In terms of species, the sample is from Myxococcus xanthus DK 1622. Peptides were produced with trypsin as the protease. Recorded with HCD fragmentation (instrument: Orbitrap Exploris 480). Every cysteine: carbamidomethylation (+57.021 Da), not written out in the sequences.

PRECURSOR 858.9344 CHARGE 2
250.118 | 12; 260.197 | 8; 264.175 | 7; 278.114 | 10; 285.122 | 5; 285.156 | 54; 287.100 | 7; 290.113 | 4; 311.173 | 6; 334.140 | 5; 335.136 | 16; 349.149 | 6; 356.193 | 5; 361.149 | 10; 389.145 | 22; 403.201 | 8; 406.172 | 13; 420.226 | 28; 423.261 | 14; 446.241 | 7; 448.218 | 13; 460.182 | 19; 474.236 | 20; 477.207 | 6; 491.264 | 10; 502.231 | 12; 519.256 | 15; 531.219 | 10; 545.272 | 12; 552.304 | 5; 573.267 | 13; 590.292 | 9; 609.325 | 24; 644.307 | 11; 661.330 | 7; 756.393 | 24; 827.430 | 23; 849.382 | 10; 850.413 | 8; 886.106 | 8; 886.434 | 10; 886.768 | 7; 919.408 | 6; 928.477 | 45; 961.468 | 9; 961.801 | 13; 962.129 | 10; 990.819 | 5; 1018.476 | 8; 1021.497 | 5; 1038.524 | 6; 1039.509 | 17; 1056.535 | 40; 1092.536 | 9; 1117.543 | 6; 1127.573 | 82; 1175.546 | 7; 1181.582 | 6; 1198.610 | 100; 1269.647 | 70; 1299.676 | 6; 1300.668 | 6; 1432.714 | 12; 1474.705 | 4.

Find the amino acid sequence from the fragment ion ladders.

Precursor m/z 858.9344 at 2+ works out to 1715.854 Da neutral mass.

The y ions, taken from the C-terminus, build up from water plus a proton (19.018):
y2 260.197: +241.179 = a gap, perhaps K + L/I
y3 423.261: +163.064 = Y
y4 552.304: +129.043 = E
y5 609.325: +57.021 = G
y6 756.393: +147.068 = F
y7 827.430: +71.037 = A
y8 928.477: +101.047 = T
y9 1056.535: +128.058 = Q
y10 1127.573: +71.038 = A
y11 1198.610: +71.037 = A
y12 1269.647: +71.037 = A
y13 1432.714: +163.067 = Y
Whole peptide (MH+) minus the last y ion: 284.15 = a gap, perhaps Q + R

b ions, from the N-terminus, starting at a proton (1.007):
b(n) 285.156: +284.149 = a gap, perhaps Q + R
b(n) 448.218: +163.062 = Y
b(n) 519.256: +71.038 = A
b(n) 590.292: +71.036 = A
b(n) 661.330: +71.038 = A
b(n) 961.468: +300.138 = a gap, perhaps H + Y, or N + W

So far the sequence reads {284.149}YAAAQTAFGEY{241.179}, with masses in place of the unread parts.

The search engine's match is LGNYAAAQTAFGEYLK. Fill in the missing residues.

The gap of 284.149 is LGN, calculated 284.148.
The gap of 241.179 is LK, calculated 241.179.
Total: 1715.852 Da calculated, 1715.854 Da from the precursor.

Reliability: 99%
Marked peaks: 1198.610 = y11 | 1127.573 = y10 | 1269.647 = y12 | 285.156 = b3 | 928.477 = y8 | 1056.535 = y9 | 420.226 = a4 | 756.393 = y6 | 609.325 = y5 | 827.430 = y7 | 1039.509 = y9-NH3 | 335.136 = internal GNY | 519.256 = b5 | 423.261 = y3 | 573.267 = b6-NH3 | 406.172 = internal GNYA | 448.218 = b4 | 502.231 = b5-NH3 | 1432.714 = y13 | 250.118 = internal NY-CO | 644.307 = b7-NH3 | 491.264 = a5 | 278.114 = internal NY | 961.468 = b10 | 590.292 = b6 | 260.197 = y2 | 850.413 = prec-NH3++ | 661.330 = b7 | 349.149 = internal NYA | 1181.582 = y11-NH3 | 1038.524 = y9-H2O | 552.304 = y4 | 334.140 = internal FGE